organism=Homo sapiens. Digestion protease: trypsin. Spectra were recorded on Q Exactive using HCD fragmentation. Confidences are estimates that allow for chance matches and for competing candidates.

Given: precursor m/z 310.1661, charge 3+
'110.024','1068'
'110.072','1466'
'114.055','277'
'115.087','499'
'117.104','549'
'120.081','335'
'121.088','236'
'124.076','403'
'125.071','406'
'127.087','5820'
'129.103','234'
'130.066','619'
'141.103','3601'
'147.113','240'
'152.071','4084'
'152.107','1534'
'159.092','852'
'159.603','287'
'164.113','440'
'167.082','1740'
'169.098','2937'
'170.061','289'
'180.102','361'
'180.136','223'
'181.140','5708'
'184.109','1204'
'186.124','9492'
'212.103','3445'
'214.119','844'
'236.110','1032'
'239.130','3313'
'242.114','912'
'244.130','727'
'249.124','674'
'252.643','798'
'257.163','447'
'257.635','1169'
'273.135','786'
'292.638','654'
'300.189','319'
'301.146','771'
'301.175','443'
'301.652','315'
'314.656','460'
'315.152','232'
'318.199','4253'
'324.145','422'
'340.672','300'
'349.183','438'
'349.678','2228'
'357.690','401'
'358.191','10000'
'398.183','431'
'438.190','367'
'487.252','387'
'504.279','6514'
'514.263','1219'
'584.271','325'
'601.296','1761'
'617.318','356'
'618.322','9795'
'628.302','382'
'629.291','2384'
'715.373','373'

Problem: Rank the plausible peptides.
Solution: NVPNWHR[Label:13C(6)]
Confidence in the match: very strong

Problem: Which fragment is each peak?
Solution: 110.072 is immonium H | 159.092 is immonium W | 159.603 is y2++ | 164.113 is y1-NH3 | 181.140 is y1 | 184.109 is int. PN-CO | 186.124 is a2 | 212.103 is int. PN | 214.119 is b2 | 239.130 is y5+++ | 244.130 is y3-NH3++ | 252.643 is y3++ | 300.189 is y2-H2O | 301.175 is y2-NH3 | 318.199 is y2 | 324.145 is int. WH | 349.678 is y5-NH3++ | 358.191 is y5++ | 398.183 is int. PNW | 438.190 is int. NWH | 487.252 is y3-NH3 | 504.279 is y3 | 601.296 is y4-NH3 | 618.322 is y4 | 715.373 is y5